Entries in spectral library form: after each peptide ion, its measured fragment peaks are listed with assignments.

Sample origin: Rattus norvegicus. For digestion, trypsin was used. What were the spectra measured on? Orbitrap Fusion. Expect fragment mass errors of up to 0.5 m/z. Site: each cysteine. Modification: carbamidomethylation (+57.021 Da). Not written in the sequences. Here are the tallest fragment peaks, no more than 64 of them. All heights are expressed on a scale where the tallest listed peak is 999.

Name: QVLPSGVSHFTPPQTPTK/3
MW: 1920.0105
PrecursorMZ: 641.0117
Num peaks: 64
120.2 126 immonium F
129.1 285 y1-18
136.1 514
147.1 358 y1
155.1 101
157.1 125
171.1 123
175.2 176
182.2 349
183.1 567
185.1 145
197.1 105
199.1 218
200.1 958 a2
210.1 519 b2-18
211.1 238
213.2 127
225.1 158
226.1 140
228.1 541 b2
242.0 173
248.2 122 y2
283.3 156
294.2 127
313.2 109 a3
314.3 209
323.2 378 b3-18
324.1 202
341.1 176 b3 or b7^2+
345.2 729 y3
363.0 123
384.9 189 y7^2+ or b8^2+
406.2 147
424.2 219
428.2 142
444.2 135
446.4 153 y4
472.2 107
486.2 113
518.0 132 b10-18^2+
546.4 118
565.3 162 b6-17 or y16^3+
577.2 114 y10^2+ or b11^2+
629.3 113
671.4 316 y6
672.3 189
694.4 102
706.2 101
712.1 165
713.8 118
716.2 108
732.2 138
747.3 122
750.4 220 b8-18 or y7-18
751.3 104
768.4 999 y7 or b8
769.4 300
791.2 302 y15^2+
813.2 172
869.4 308 y8
891.2 147
1016.6 125 y9
1153.7 123 y10 or b11
1240.7 105 y11
ID confidence: 99%

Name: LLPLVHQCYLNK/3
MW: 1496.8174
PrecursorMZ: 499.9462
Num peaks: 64
129.1 674 y1-18
130.1 367
136.1 661 immonium Y
137.1 67
147.1 317 y1
155.0 72
157.0 98
175.1 120
183.2 533
184.1 70
185.1 180
187.1 110
193.1 85
198.1 70
199.2 999 a2
200.2 129
209.1 133 b2-18
210.2 65
211.1 475
212.1 85
226.0 177
227.2 190 b2
232.9 66
237.1 85
239.1 65
244.1 143 y2-17
249.1 72
261.1 163 y2
266.1 186
267.1 68
272.0 75
289.0 124
294.2 102
296.3 81 a3
310.2 89
316.2 64
322.6 65
324.0 85 b3
354.1 96
361.0 65
365.2 94
368.2 145
374.4 94 y3
385.3 80
419.3 73 b4-18
435.1 88
436.0 224
449.6 78
461.2 124
481.6 91 y7^2+ or b8^2+
531.1 64 y8^2+
547.3 75
565.5 67
575.3 105
589.2 104
623.2 72
638.3 78
697.3 98 y5
735.3 86
801.4 64 b7
808.4 66 y6-17
825.5 104 y6
898.4 67
962.4 89 y7
ID confidence: 99%

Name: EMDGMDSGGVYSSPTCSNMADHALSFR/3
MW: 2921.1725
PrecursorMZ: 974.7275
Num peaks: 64
129.1 133
136.1 488 immonium Y
167.1 326
171.1 103
175.1 338 y1
185.0 500
199.1 201
215.1 319
233.1 370 a2
235.1 119
243.1 403 b2-18
247.1 105
261.2 118 b2
271.1 175
273.1 198
299.1 186
301.1 121
304.1 299
317.1 226
320.1 171
322.1 184 y2
341.1 192
358.1 253 b3-18
359.1 263
370.1 166
376.2 120 b3
388.0 147
409.2 353 y3
410.2 147
414.2 115
415.1 719 b4-18
416.2 241 b4-18 iso1
417.1 112
419.2 256
433.1 102 b4
470.2 133
471.1 141
488.1 193
522.3 291 y4
523.3 127 y4 iso1
551.3 105
593.3 263 y5
594.4 128 y5 iso1
704.7 106
705.3 166
713.3 113 y6-17
730.4 999 y6
731.4 378 y6 iso1
738.2 167
795.0 228 y14-18^2+
804.0 683 y14^2+
805.0 212
845.4 240 y7
846.4 212
847.5 221 y15^2+
848.5 102
916.4 381 y8
917.5 239 y8 iso1
972.5 122 y17^2+
1047.5 282 y9
1048.5 159 y9 iso1
1161.5 216 y10
1248.7 334 y11
1249.6 157 y11 iso1
ID confidence: 99%